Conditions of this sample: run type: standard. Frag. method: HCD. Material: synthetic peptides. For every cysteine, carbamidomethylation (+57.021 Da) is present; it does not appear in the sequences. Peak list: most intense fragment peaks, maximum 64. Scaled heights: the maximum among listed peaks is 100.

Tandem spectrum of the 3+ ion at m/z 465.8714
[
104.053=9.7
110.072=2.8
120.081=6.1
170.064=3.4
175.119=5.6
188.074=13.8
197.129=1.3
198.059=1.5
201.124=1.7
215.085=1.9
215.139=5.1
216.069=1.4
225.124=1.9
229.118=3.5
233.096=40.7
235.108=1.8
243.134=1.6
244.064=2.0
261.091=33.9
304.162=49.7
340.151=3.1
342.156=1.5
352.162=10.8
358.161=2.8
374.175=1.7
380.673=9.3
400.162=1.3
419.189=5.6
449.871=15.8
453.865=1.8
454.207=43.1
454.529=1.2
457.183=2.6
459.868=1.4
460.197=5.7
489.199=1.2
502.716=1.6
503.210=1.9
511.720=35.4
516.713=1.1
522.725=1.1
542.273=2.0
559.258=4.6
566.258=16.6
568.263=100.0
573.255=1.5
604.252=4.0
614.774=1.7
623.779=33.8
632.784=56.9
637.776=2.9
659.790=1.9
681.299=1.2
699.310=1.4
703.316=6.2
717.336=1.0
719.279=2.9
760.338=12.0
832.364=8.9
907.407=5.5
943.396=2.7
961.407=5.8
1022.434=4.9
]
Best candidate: MELDFGHFDER (confident)
Mass error: -0.1 ppm
Matched intensity: 86%
Precursor neutral mass: 1394.592 Da
Identified fragments: {"175.119": "y1", "304.162": "y2", "419.189": "y3", "566.258": "y4", "703.316": "y5", "352.162": "y5²⁺", "760.338": "y6", "380.673": "y6²⁺", "907.407": "y7", "454.207": "y7²⁺", "1022.434": "y8", "511.720": "y8²⁺", "568.263": "y9²⁺", "632.784": "y10²⁺", "261.091": "b2", "374.175": "b3", "489.199": "b4", "502.716": "y8-H2O²⁺", "503.210": "y8-NH3²⁺", "559.258": "y9-H2O²⁺", "623.779": "y10-H2O²⁺", "233.096": "a2", "459.868": "p-H2O³⁺", "460.197": "p-NH3³⁺", "201.124": "int LD-CO", "215.139": "int EL-CO", "225.124": "int EL-H2O", "229.118": "int LD", "243.134": "int EL", "340.151": "int ELD-H2O", "342.156": "int FGH", "358.161": "int ELD", "400.162": "int HFD", "457.183": "int DFGH", "104.053": "immonium M", "110.072": "immonium H", "120.081": "immonium F"}